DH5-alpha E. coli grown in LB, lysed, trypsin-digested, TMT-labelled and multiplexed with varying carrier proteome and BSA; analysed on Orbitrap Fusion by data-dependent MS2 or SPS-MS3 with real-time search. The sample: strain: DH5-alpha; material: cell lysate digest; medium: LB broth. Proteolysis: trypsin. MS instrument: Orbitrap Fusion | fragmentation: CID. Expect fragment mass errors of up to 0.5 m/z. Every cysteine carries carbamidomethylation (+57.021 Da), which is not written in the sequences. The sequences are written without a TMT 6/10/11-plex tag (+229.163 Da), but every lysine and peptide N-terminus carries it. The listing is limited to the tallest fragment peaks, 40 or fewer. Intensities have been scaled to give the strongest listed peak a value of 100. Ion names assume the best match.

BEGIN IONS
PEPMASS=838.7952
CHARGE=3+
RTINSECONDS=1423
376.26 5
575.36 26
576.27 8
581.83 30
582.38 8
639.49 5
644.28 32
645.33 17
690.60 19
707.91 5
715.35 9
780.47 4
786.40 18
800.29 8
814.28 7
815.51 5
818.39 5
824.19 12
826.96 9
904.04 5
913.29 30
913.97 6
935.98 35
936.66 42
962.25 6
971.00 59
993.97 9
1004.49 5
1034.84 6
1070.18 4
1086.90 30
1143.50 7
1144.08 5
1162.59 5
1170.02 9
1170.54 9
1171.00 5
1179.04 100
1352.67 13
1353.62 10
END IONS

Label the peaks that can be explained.
y1 = 376.26, y3 = 575.36, y6 = 1162.59, y6²⁺ = 581.83, y7²⁺ = 639.49, y8²⁺ = 707.91, y10²⁺ = 800.29, y13²⁺ = 935.98, y14²⁺ = 993.97, y15²⁺ = 1086.90, b3 = 644.28, b4 = 715.35, b10 = 1352.67, b12²⁺ = 913.29, b15²⁺ = 1070.18, b12-H2O²⁺ = 904.04, a5 = 786.40, y3 M+1 = 576.27, b3 M+1 = 645.33, b10 M+1 = 1353.62

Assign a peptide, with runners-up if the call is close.
LWDAVTGQHDKDDQAK 99%

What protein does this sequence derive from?
Potassium binding protein Kbp (kbp, P0ADE6), residues 14 to 29.

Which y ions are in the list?
y1, y3, y6, y7, y8, y10, y13, y14 and y15.